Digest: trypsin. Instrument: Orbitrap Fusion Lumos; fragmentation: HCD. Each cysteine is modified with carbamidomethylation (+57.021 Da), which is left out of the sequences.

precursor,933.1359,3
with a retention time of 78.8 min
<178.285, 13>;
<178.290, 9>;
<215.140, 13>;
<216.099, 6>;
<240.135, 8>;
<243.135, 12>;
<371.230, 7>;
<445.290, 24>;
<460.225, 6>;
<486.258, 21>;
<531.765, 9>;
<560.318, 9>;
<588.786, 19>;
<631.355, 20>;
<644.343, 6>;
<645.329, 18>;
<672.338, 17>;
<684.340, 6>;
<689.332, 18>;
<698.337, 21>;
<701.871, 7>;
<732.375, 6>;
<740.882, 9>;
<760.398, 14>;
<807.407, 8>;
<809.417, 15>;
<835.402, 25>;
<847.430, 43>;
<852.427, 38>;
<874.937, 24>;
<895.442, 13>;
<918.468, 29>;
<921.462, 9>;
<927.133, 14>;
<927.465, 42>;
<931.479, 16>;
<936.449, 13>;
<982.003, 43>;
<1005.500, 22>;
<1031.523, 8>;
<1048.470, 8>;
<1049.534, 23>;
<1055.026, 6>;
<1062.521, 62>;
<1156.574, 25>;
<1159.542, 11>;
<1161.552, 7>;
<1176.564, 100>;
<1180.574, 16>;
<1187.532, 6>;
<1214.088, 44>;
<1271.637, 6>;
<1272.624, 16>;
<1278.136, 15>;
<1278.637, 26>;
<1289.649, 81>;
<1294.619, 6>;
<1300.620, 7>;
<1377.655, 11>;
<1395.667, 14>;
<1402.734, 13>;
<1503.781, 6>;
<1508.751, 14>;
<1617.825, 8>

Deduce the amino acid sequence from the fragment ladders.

The precursor ion (m/z 933.1359, charge 3+) has a neutral mass of 2796.386 Da.

y ladder, read from the C-terminal end, beginning with water plus a proton (19.018):
y? 445.290: +426.272 = an unread stretch
y? 560.318: +115.028 = D
y? 631.355: +71.037 = A
y? 760.398: +129.043 = E
y? 847.430: +87.032 = S
y? 918.468: +71.038 = A
y? 1005.500: +87.032 = S
y? 1062.521: +57.021 = G
y? 1176.564: +114.043 = N
y? 1289.649: +113.085 = L/I
y? 1402.734: +113.085 = L/I
y? 1503.781: +101.047 = T
y? 1617.825: +114.044 = N
The last y ion falls 1179.57 short of MH+, which corresponds to an unread stretch

The b-ion series, read from the N-terminus, with a start of 1.007 (one proton):
b2 243.135: +242.128 = a gap, perhaps E + L/I, or K + N
b3 371.230: +128.095 = K
b4 486.258: +115.028 = D
b5 672.338: +186.080 = W
b6 835.402: +163.064 = Y
b7 936.449: +101.047 = T
b8 1049.534: +113.085 = L/I
b9 1180.574: +131.040 = M
b10 1294.619: +114.045 = N
b11 1395.667: +101.048 = T
b12 1508.751: +113.084 = L/I

Result: [242.128 Da]KDWYTLMNTLLNGSASEAD[426.272 Da], incomplete where a mass is shown. L is written for L/I.

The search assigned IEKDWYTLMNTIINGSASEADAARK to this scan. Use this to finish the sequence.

IE weighs 242.127, for the gap of 242.128.
AARK weighs 426.270, for the gap of 426.272.
The whole peptide comes to 2796.375 Da, against 2796.386 measured.

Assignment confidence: near certain, 99%
Peak assignments:
y4	445.290
y5	560.318
y6	631.355
y7	760.398
y8	847.430
y9	918.468
y10	1005.500
y11	1062.521
y11++	531.765
y12	1176.564
y12++	588.786
y13	1289.649
y13++	645.329
y14	1402.734
y14++	701.871
y15	1503.781
y16	1617.825
y16++	809.417
y17++	874.937
y18++	931.479
y19++	982.003
y21++	1156.574
y22++	1214.088
y23++	1278.136
y23+++	852.427
y24+++	895.442
b2	243.135
b3	371.230
b4	486.258
b5	672.338
b6	835.402
b7	936.449
b8	1049.534
b9	1180.574
b10	1294.619
b11	1395.667
b11++	698.337
b12	1508.751
y12-NH3	1159.542
y13-H2O	1271.637
y13-NH3	1272.624
y20-NH3++	1055.026
b8-H2O	1031.523
b11-H2O	1377.655
b11-H2O++	689.332
a2	215.140
a5	644.343
a6	807.407
precursor-H2O+++	927.133
precursor-NH3+++	927.465
internal NT	216.099
internal TLMN	460.225
y23++ M+1	1278.637